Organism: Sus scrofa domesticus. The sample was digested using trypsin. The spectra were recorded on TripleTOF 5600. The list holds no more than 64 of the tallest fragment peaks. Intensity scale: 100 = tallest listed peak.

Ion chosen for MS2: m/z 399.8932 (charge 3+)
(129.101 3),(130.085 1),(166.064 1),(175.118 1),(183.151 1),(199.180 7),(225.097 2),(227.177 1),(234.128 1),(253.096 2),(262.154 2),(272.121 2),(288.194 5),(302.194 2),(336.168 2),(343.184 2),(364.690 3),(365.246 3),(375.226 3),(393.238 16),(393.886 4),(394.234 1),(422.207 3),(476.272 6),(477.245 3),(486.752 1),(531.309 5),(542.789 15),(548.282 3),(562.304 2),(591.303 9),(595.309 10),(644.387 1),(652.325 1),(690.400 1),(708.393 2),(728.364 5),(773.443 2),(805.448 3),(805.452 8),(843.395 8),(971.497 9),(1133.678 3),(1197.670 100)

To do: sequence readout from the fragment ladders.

The 3+ precursor ion, m/z 399.8932, has neutral mass 1196.658 Da.

y series | from C-terminus | start H2O + H+ (19.018):
y1 175.118: +156.100 = R
y2 262.154: +87.036 = S
y ion 591.303: +329.149 = a stretch that the mass alone does not identify
y ion 728.364: +137.061 = H
y ion 843.395: +115.031 = D
y ion 971.497: +128.102 = K
Intact peptide (MH+) less the final y ion: 226.17 = a gap consistent with L/I + L/I

The steps fix (226.17 Da)KDH(329.149 Da)SR, where a mass stands for residues that they leave open.

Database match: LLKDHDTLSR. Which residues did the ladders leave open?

Gap 226.17 -> LL (226.168)
Gap 329.149 -> DTL (329.159)
Its calculated mass is 1196.651 Da, and the precursor gives 1196.658.

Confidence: 90%
Identified fragments: y1 = 175.118, y2 = 262.154, y5 = 591.303, y6 = 728.364, y6++ = 364.690, y7 = 843.395, y7++ = 422.207, y8 = 971.497, y9++ = 542.789, b2 = 227.177, y8-H2O++ = 477.245, a2 = 199.180, parent-H2O+++ = 393.886